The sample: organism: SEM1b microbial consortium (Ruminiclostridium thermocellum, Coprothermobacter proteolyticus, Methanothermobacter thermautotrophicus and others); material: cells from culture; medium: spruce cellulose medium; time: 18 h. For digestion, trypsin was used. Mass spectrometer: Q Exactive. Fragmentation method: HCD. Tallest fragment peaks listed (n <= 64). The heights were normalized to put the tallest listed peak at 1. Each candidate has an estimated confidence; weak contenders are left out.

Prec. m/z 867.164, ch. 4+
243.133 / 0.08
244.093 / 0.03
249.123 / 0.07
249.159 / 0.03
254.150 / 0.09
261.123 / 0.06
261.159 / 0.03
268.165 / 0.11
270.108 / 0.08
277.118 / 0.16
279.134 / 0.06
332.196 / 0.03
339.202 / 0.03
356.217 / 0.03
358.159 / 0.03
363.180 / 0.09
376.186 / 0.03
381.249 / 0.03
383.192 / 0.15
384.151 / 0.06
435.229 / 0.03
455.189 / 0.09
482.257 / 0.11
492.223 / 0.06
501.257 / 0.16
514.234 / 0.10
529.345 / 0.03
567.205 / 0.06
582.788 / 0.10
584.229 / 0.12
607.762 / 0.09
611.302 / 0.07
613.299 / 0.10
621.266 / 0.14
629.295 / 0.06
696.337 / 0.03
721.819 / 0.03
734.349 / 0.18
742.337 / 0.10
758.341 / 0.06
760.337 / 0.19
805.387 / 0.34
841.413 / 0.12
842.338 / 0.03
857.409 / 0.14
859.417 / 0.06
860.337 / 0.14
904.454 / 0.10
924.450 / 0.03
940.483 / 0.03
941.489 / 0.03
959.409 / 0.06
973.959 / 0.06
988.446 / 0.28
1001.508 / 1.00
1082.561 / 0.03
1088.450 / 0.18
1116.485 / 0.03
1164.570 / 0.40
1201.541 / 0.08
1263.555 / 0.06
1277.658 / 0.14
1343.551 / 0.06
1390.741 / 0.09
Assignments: 363.180 y3 +GMR, 492.223 y4 +E, 621.266 y5 +E, 734.349 y6 +L, 805.387 y7 +A, 904.454 y8 +V, 1001.508 y9 +P, 501.257 y9++, 1164.570 y10 +Y, 582.788 y10++, 1277.658 y11 +I, 1390.741 y12 +L, 383.192 b4, 482.257 b5 +V, 611.302 b6 +E, 758.341 b7 +M[Oxidation], 857.409 b8 +V, 988.446 b9 +M, 924.450 b9-CH4SO, 243.133 internal EL, 249.123 internal EF-CO, 254.150 internal PGV, 261.123 internal YP, 268.165 internal PVA, 270.108 internal DPG, 277.118 internal EF, 356.217 internal ELI, 358.159 internal EVE, 376.186 internal FEV, 381.249 internal PVAL, 384.151 internal PGDN, 455.189 internal PGDNA, 584.229 internal PGDNAE, 629.295 internal PGVEM[Oxidation]V
Best match: LDPGVEM[Oxidation]VMPGDNAEFEVELIYPVALEEGMR
Probability correct: 65%
Could also be: LDPGVEMVM[Oxidation]PGDNAEFEVELIYPVALEEGMR [35%]
Precursor neutral mass: 3464.627 Da